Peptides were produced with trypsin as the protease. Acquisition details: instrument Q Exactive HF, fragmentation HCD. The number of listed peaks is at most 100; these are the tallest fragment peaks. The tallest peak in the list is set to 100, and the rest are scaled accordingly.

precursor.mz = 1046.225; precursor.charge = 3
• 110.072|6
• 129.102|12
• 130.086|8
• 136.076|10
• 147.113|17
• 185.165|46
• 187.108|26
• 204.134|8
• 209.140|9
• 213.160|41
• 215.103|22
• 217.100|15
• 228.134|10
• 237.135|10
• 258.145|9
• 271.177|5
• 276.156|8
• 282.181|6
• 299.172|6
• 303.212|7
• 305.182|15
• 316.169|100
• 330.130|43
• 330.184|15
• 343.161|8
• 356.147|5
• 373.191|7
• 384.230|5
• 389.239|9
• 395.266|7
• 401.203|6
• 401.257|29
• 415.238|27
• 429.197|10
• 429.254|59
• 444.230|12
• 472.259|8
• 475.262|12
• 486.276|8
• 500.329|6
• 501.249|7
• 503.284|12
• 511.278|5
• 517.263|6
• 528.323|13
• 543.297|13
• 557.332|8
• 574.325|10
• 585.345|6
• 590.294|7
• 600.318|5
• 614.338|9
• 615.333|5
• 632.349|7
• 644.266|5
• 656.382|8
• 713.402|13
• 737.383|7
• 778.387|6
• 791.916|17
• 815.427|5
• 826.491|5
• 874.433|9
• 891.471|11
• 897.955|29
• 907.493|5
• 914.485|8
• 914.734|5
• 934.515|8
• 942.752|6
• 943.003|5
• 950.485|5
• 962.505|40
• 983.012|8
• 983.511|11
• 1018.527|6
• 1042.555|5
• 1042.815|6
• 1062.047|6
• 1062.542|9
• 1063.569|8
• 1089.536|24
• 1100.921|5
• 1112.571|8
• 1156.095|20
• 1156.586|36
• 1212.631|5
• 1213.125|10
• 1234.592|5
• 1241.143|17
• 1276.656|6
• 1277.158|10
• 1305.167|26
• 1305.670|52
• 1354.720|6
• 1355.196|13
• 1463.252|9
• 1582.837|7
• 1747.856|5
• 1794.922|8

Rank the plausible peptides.
VICLVGAGISTSAGIPDFRSPSTGLYANLEK [0.90]

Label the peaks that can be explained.
129.10 -> y1-18; 130.09 -> y1-17; 136.08 -> immonium Y; 147.11 -> y1; 185.17 -> a2; 213.16 -> b2; 217.10 -> int(IC); 228.13 -> int(NL); 258.15 -> y2-18; 276.16 -> y2; 299.17 -> int(ANL); 316.17 -> b3; 330.18 -> int(ICL); 343.16 -> int(PSTG); 373.19 -> int(CLVG); 389.24 -> y3; 401.26 -> a4; 429.25 -> b4; 500.33 -> a5; 503.28 -> y4; 528.32 -> b5; 574.33 -> y5; 585.35 -> b6; 656.38 -> b7; 713.40 -> b8; 737.38 -> y6; 791.92 -> y14^2; 826.49 -> b9; 897.96 -> y16^2; 907.49 -> y8; 983.01 -> y18^2; 983.51 -> y18^2+i; 1018.53 -> y19^2; 1062.05 -> y20^2; 1062.54 -> y20^2+i; 1112.57 -> y21^2; 1156.10 -> y22^2; 1212.63 -> y23^2; 1213.13 -> y23^2+i; 1241.14 -> y24^2; 1276.66 -> y25^2; 1277.16 -> y25^2+i; 1305.17 -> y26^2; 1305.67 -> y26^2+i; 1354.72 -> y27^2; 1582.84 -> y14; 1794.92 -> y16

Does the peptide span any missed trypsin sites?
Total missed: 1 (after R19).

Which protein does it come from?
NAD-dependent protein deacetylase sirtuin-2 (Sirt2, Q8VDQ8), residues 79 to 109.